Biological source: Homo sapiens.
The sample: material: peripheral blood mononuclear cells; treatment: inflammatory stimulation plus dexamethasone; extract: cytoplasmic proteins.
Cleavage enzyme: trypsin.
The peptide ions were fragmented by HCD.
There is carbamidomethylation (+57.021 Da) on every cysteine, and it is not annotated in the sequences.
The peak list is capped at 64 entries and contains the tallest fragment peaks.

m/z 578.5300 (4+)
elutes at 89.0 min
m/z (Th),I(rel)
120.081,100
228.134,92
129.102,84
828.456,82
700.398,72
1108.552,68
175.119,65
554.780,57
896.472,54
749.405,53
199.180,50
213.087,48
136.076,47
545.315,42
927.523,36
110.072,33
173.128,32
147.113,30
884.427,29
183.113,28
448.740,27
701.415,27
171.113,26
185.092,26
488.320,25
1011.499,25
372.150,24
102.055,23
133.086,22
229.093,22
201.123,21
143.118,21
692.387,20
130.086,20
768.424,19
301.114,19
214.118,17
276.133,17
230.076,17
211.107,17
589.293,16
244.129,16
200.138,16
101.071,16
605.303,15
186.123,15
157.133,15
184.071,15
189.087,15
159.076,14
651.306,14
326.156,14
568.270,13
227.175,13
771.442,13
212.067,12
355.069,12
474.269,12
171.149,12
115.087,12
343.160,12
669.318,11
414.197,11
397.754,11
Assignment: IGGDAATTVN[Deamidated]NSTPDFGFGGQKR
Reliability: low
Lower-ranked matches: IGGDAATTVNN[Deamidated]STPDFGFGGQKR (low)
Measured neutral mass: 2310.091 Da
Identified fragments (first sequence): 120.08 [immonium F]; 228.13 [b3]; 1108.55 [y10]; 175.12 [y1]; 554.78 [y10++]; 896.47 [y8]; 749.41 [y7]; 545.32 [y5]; 448.74 [y8++]; 171.11 [b2]; 1011.50 [y9]; 143.12 [a2]; 692.39 [y6]; 301.11 [int. GGDA]; 230.08 [int. GGD]; 244.13 [int. AAT]; 200.14 [a3]; 101.07 [immonium Q]; 605.30 [y11++]; 568.27 [b7-H2O]; 343.16 [b4]; 669.32 [b8-H2O]; 414.20 [b5]